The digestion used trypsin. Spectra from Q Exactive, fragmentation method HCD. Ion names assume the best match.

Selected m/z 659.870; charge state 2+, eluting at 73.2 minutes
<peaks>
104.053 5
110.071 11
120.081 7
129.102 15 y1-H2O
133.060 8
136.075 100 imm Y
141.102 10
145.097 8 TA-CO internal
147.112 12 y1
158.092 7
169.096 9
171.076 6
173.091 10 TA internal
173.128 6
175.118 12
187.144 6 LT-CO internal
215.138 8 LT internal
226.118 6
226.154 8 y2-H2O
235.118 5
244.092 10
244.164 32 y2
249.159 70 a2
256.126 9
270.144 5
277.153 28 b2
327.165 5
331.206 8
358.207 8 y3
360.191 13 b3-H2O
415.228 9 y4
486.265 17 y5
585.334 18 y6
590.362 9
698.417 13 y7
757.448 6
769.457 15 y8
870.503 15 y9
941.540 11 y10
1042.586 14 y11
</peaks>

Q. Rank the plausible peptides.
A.
1. YLTATALVAGNPK, very high